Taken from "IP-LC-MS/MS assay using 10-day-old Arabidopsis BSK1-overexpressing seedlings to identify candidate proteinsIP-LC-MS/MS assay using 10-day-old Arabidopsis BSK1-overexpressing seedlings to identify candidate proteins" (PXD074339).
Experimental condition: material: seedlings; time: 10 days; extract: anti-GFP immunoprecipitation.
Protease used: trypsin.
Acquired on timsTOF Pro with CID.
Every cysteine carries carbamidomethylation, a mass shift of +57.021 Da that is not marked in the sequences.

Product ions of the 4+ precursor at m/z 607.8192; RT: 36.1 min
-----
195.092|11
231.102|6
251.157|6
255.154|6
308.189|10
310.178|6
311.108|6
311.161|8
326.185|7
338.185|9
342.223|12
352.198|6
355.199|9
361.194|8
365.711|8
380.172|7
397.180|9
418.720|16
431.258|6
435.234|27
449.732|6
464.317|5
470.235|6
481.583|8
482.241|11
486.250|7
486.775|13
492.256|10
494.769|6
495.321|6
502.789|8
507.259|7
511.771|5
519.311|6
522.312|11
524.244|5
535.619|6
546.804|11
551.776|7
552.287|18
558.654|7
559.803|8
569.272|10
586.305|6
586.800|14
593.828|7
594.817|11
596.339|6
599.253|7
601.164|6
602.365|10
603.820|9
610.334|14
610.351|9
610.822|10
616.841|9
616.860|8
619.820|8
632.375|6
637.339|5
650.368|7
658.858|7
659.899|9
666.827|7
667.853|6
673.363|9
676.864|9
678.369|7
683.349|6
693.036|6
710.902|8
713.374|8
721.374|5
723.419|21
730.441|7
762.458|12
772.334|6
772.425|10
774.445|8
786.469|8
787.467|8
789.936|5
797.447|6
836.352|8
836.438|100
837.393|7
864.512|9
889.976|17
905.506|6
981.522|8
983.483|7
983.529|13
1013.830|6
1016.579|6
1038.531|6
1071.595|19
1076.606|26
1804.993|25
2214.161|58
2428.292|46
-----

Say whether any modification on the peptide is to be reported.
No, nothing to report.

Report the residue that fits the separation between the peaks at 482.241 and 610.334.
The gap comes to 128.093. The residue that fits is lysine (K), residue mass 128.095.

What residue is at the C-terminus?
Arginine [R].

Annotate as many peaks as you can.
338.19	y2
482.24	y4
610.33	y5
836.44	y7
418.72	y7++
983.48	y8
492.26	y8++
889.98	y15++
693.04	y18+++
2214.16	y19
352.20	b3
522.31	b5
650.37	b6
502.79	b9++
721.37	y6-H2O
361.19	y6-H2O++
551.78	b10-NH3++
2428.29	precursor
355.20	int PKE

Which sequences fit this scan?
TLHGLQPKEDVNIFPEKGSYR, secure